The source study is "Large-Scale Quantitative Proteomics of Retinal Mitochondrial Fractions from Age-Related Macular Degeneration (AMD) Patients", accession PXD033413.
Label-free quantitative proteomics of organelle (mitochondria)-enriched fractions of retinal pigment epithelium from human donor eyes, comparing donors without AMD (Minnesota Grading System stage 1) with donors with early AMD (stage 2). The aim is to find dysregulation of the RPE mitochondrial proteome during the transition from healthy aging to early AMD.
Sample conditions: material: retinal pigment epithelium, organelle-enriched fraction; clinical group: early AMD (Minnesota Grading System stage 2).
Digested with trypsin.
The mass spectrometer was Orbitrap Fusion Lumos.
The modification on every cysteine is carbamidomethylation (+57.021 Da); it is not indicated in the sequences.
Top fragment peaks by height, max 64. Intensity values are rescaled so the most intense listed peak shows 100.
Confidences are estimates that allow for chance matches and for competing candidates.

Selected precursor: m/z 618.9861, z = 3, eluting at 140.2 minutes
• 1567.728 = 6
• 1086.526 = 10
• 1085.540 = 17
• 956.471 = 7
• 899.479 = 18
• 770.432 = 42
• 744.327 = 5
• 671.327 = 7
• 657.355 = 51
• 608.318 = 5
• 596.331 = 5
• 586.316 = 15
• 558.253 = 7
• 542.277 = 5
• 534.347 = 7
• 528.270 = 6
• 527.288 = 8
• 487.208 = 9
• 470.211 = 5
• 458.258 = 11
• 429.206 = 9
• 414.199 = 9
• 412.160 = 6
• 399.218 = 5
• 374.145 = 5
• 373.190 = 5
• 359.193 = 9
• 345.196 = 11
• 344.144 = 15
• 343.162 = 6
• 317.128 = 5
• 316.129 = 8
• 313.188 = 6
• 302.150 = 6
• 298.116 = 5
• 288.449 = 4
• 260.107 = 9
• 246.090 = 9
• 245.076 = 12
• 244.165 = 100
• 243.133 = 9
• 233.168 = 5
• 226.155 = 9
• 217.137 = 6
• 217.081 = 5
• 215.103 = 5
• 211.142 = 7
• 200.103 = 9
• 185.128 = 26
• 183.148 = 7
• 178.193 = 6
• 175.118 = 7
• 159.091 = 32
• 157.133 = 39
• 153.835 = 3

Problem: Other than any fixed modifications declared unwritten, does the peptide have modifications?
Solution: Negative.

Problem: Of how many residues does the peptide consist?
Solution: Number of residues: 16.

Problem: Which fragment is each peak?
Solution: 157.133 = a2 | 159.091 = imm W | 185.128 = b2 | 200.103 = int AQ | 215.103 = int VD | 217.081 = int DE-CO | 226.155 = y2-H2O | 243.133 = int EL | 244.165 = y2 | 245.076 = int DE | 298.116 = int EW-H2O | 313.188 = int IAQ | 316.129 = int EW | 343.162 = int QVD | 344.144 = int VDE | 359.193 = y3 | 399.218 = b4 | 414.199 = int AQVD | 458.258 = y4 | 528.270 = b5 | 558.253 = int ELEW | 586.316 = y5 | 657.355 = y6 | 770.432 = y7 | 899.479 = y8 | 956.471 = b8

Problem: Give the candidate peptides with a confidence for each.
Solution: ALVDELEWEIAQVDPK
How sure: 0.99

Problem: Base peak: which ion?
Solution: The signal at m/z 244.165 is annotated y2: the last 2 residues (PK), charge 1+.

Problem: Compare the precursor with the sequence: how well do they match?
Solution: The m/z calculates to 618.9876, so the error is -2.5 ppm.